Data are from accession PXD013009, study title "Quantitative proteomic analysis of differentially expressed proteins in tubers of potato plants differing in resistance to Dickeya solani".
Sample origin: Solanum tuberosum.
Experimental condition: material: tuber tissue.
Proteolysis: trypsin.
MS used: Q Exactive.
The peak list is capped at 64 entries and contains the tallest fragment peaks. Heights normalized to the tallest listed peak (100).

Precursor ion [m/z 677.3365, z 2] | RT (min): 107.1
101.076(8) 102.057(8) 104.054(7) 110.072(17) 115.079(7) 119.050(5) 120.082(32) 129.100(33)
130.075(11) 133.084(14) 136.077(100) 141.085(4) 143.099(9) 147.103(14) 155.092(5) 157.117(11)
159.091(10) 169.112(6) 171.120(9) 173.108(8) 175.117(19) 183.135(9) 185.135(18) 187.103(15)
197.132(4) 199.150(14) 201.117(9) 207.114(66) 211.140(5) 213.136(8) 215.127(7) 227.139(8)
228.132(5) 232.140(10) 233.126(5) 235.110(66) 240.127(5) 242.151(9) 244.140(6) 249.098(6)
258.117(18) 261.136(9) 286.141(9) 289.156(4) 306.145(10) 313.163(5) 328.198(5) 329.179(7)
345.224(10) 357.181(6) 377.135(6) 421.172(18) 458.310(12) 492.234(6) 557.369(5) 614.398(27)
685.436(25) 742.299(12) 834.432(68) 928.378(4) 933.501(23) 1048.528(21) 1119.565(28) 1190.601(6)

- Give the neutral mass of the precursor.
  The neutral mass is 1352.658 Da, from (m/z − 1.00728) × 2.

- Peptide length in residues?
  Residue count: 13.

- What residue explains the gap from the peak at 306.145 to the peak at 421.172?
  The spacing of 115.027 matches aspartate (D), whose residue mass is 115.027.

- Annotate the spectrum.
  175.117 is y1, 232.140 is y2, 345.224 is y3, 458.310 is y4, 614.398 is y6, 685.436 is y7, 834.432 is y8, 933.501 is y9, 1048.528 is y10, 1119.565 is y11, 1190.601 is y12, 235.110 is b2, 306.145 is b3, 421.172 is b4, 328.198 is y3-NH3, 207.114 is a2, 228.132 is internal AGV, 286.141 is internal ADV, 136.077 is immonium Y

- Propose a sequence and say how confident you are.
  YAADVC[Methylthio]AGVILGR (0.99)